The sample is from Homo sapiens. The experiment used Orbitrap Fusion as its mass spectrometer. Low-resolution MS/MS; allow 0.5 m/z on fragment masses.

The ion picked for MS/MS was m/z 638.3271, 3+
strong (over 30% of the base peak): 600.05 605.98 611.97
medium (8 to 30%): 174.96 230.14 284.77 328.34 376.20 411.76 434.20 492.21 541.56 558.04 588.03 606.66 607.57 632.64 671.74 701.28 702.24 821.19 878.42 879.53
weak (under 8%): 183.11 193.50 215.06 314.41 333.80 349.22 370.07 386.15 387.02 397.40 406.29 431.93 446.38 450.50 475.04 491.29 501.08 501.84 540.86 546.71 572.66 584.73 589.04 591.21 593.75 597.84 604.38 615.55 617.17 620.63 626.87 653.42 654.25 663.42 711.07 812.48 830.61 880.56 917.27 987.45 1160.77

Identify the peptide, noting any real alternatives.
[TMT6plex]-RLS[Phospho]SSSATLLNSPDR - 85% or [TMT6plex]-RLSS[Phospho]SSATLLNSPDR - 5%
Localization is not certain.

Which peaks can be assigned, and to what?
605.98 [p-H3PO4+++] | 632.64 [p-H2O+++] | 284.77 [b3-H3PO4++] | 588.03 [y5] | 174.96 [y1] | 671.74 [b11-H3PO4++] | 821.19 [b14-H3PO4++] | 558.04 [b9-H3PO4++] | 606.66 [b9++] | 701.28 [y6] | 541.56 [b8-H2O++ or b8-NH3++] | 411.76 [b5-H2O++] | 328.34 [b4-H3PO4++] | 387.02 [y3] | 450.50 [b7-H3PO4++] | 386.15 [b1] | 663.42 [b10++] | 589.04 [y5 iso1] | 501.08 [b8-H3PO4++] | 370.07 [y3-NH3]

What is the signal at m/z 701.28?
Peak m/z 701.28 -> y6: the last 6 residues (LNSPDR), charge 1+.

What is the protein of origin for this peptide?
Ensconsin (MAP7, Q14244), residues 198 to 212.

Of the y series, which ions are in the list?
y1, y3, y5 and y6.